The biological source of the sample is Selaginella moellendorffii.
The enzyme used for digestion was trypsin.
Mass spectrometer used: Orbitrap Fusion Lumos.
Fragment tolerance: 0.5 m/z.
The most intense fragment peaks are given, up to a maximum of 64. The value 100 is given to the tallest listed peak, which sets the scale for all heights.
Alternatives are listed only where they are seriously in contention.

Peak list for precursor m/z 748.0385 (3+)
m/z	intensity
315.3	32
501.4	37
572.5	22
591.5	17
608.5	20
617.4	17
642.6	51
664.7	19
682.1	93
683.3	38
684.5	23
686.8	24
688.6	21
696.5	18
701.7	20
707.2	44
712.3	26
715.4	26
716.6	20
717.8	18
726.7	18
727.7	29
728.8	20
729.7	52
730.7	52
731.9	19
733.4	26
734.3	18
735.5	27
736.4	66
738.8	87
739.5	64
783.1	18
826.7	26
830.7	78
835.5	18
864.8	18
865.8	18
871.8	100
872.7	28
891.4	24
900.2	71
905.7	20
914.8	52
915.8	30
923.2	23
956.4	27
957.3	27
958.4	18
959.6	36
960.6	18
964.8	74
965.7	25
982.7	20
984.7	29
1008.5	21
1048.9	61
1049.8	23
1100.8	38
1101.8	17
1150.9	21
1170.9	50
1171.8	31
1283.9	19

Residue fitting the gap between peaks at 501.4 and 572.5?
The residue mass of alanine (A) is 71.0, which matches the gap of 71.1.

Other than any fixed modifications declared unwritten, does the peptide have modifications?
Yes. The peptide carries the following: oxidation on M8.

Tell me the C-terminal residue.
Lysine [K].

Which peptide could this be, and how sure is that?
LGINPIAM[Oxidation]SAGELESGNAGEPAK - 99%

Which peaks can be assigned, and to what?
ion	m/z
b18++	871.8
y9	830.7
b20++	964.8
b19++	900.2
b22++	1048.9
b13++	642.6
b12	1170.9
b14++	707.2
y5	501.4
y10	959.6
y3	315.3
b12 isotope	1171.8
b10	984.7
b8	826.7
y19++	923.2
y6	572.5
b6	608.5
b13	1283.9
y10 isotope	960.6
b6-NH3	591.5

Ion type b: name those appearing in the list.
b6, b8, b10, b12, b13, b14, b18, b19, b20 and b22.

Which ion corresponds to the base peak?
The peak at m/z 871.8 belongs to b18++, i.e. the first 18 residues (LGINPIAMSAGELESGNA), charge 2+.